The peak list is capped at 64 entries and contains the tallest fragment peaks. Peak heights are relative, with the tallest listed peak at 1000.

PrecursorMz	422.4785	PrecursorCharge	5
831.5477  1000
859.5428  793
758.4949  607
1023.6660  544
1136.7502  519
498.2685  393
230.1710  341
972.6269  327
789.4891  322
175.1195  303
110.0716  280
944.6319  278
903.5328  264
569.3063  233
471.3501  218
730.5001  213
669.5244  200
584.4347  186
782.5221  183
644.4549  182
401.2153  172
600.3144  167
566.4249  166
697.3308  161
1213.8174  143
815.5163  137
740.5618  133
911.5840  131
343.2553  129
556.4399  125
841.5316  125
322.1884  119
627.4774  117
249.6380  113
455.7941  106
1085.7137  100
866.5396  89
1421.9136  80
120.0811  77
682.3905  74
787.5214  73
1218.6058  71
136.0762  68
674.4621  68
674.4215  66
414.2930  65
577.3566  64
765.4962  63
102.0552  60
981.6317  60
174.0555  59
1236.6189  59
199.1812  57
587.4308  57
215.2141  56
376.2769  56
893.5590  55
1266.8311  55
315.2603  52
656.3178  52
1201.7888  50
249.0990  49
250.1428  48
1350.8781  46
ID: (+229.16)-K(+229.16)GNTLLLQHLK(+229.16)R
Estimated confidence: 99%
Calculated mass: 2107.3562 Da | Error: -0.0 ppm | Bond coverage: 9 of 11 | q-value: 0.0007 | Taxon: Homo sapiens | Precursor neutral mass: 2107.356 Da
Peak identities:
110.0716  imm(H)
175.1195  y1
230.1710  whole tag
455.7941  y5++
471.3501  internal-LK(+229.16)
587.4308  b1
644.4549  b2
730.5001  a3
758.4949  b3
765.4962  y4-NH3
782.5221  y4
831.5477  a4
841.5316  b4-H2O
859.5428  b4
893.5590  y5-NH3
944.6319  a5
972.6269  b5
1023.6660  y6
1085.7137  b6
1136.7502  y7
1350.8781  y9

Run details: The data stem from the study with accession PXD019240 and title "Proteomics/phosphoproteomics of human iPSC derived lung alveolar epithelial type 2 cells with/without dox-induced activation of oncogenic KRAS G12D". Organism of origin: Homo sapiens. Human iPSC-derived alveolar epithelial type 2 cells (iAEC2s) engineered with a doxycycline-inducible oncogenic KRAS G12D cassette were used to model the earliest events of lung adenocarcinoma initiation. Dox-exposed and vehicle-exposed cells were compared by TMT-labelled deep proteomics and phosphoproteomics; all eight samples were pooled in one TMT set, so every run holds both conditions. Conditions of this sample: strain: iPSC line with NKX2-1 GFP and SFTPC tdTomato reporters; material: iPSC-derived alveolar epithelial type 2 cells; genotype: doxycycline-inducible KRAS G12D in AAVS1; extract: whole proteome; tmt mix: doxycycline vs vehicle. Cleaved with trypsin. Acquisition instrument: Q Exactive HF-X. Fragment peaks have been charge-reduced to 1+ wherever their charge could be determined.